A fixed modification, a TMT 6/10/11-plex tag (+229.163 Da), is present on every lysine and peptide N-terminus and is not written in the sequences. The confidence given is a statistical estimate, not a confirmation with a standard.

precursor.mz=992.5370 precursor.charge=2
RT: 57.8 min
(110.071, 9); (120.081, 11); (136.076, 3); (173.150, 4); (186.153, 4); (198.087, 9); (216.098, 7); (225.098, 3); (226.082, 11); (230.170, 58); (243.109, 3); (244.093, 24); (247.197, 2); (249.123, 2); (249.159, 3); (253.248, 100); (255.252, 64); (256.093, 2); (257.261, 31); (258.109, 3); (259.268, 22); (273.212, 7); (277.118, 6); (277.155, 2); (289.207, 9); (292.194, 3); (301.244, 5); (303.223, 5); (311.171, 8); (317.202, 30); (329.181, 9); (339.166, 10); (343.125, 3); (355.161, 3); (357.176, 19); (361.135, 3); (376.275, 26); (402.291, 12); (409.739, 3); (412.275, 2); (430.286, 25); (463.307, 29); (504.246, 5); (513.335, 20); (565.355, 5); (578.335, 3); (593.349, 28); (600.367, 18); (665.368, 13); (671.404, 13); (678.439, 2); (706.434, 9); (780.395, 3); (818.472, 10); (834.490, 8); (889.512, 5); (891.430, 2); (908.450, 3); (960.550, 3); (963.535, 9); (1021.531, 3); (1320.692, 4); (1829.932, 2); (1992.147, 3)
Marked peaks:
| m/z | ion |
|---|---|
| 376.275 | y1 +K |
| 463.307 | y2 +S |
| 578.335 | y3 +D |
| 665.368 | y4 +S |
| 780.395 | y5 +D |
| 908.450 | y6 +Q |
| 1021.531 | y7 +L |
| 317.202 | b1 +S |
| 430.286 | b2 +I |
| 593.349 | b3 +Y |
| 706.434 | b4 +L |
| 834.490 | b5 +Q |
| 963.535 | b6 +E |
| 891.430 | y6-NH3 |
| 412.275 | b2-H2O |
| 289.207 | a1 |
| 402.291 | a2 |
| 565.355 | a3 |
| 678.439 | a4 |
| 357.176 | internal-LQD |
| 136.076 | imm(Y) |
| 230.170 | intact tag |
Rank 1: SIYLQELQDSDSK [99%]
Mods: only the fixed ones
Calculated monoisotopic mass: 1983.0566 Da
Mass error: +1.4 ppm
Bond coverage: 12 of 12
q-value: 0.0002
Protein: Uncharacterized protein (KIW84_057455, A0A9D4X3C7)
Location: 217-229
Measured neutral mass: 1983.059 Da
Residues the ladder does not order: none

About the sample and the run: The material is from Lathyrus oleraceus subsp. oleraceus. The sample: material: seed protein isolate. The protein sample was treated with trypsin for digestion. Source instrument: Q Exactive.